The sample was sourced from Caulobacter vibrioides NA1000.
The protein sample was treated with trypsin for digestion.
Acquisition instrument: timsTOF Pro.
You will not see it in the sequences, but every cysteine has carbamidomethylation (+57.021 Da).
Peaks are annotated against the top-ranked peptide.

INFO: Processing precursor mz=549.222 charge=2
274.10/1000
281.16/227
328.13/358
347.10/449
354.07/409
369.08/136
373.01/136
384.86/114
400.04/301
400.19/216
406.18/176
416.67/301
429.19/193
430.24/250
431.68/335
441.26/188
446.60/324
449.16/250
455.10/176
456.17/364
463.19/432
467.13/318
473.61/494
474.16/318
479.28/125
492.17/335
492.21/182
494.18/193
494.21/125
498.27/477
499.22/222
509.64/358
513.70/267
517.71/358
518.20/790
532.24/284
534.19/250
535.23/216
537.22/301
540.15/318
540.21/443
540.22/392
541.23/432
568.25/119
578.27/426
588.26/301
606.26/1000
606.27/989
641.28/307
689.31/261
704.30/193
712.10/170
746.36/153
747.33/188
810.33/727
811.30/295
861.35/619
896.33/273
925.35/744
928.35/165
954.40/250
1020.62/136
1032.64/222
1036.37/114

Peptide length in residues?
Residues: 10.

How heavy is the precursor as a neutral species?
That works out to 1096.429 Da: (m/z − 1.00728) × 2.

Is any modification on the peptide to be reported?
Yes. What should be reported: oxidation on M5.

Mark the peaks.
274.10  int(TDG)
606.26  y5
518.20  y4-17
925.35  y8
810.33  y7
861.35  y8-64
540.21  precursor-18^2
463.19  y8^2
492.17  b5
474.16  b5-18
588.26  y5-18
513.70  y9^2
689.31  y6-64
535.23  y4
406.18  y3

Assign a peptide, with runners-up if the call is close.
ATDGM(+15.99)AEACR
Reliability: 99%

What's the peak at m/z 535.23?
That's y4 at m/z 535.23, in other words the last 4 residues (EACR), charge 1+.

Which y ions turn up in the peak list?
y3, y4, y5, y7, y8 and y9.

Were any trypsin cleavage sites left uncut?
Zero missed sites.